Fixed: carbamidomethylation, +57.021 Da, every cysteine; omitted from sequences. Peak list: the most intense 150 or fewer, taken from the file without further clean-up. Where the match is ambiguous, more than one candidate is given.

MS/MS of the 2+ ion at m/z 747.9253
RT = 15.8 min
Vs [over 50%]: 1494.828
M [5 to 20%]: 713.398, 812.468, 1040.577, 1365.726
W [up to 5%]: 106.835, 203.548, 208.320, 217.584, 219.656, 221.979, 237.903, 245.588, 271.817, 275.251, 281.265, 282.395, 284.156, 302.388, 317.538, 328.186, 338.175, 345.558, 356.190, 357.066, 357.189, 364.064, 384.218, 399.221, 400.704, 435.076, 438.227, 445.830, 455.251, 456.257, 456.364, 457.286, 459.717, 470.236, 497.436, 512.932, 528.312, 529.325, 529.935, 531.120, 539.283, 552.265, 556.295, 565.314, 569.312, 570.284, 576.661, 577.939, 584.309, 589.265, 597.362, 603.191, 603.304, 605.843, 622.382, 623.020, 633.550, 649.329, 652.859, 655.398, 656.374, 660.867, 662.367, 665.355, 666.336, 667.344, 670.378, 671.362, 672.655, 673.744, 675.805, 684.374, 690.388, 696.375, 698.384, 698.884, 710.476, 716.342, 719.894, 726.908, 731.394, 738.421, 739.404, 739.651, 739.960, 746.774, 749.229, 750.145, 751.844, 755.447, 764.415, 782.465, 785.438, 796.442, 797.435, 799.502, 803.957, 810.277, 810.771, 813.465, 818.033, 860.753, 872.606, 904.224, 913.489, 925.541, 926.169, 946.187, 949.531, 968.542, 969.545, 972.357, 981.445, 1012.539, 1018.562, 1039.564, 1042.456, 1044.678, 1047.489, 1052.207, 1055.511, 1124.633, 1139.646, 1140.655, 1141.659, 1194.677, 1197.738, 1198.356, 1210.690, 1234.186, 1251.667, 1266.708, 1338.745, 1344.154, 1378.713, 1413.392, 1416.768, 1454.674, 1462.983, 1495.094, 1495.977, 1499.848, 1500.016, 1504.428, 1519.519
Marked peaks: 1494.83: parent, 1040.58: y10, 812.47: y8, 713.40: y7, 1139.65: y11, 570.28: b6, 925.54: y9, 356.19: b4, 739.40: parent-17^2+, 698.38: y14^2+, 1251.67: b13, 656.37: y6, 1210.69: y12, 457.29: y4, 660.87: y13-18^2+, 455.25: b5, 1338.75: y13, 665.36: b7-18, 605.84: y12^2+, 696.38: y7-17, 328.19: int VDI, 764.42: b8-18, 552.27: b6-18, 399.22: int AVDI, 338.18: b4-18, 456.26: b5 M+1, 698.88: y14^2+ M+1, 666.34: b7-17, 1140.66: y11 M+1, 813.47: y8 M+1, 1378.71: y14-17, 438.23: b5-17
Putative peptide: VGQAVDIVGQAGRPK (high)
Modifications: none; Calculated monoisotopic mass: 1493.8314 Da; Mass error: +3.1 ppm; Share of listed intensity explained: 81%; Backbone bonds with an ion: 11 of 14; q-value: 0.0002; Species: Periconia digitata; Precursor neutral mass: 1493.836 Da

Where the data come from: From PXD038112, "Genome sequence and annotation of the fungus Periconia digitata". Material from Periconia digitata was analysed. Sample details: strain: Y3 (CNCM I-4278); material: mycelium. Digest: trypsin. Measurements were performed with timsTOF Pro as the instrument.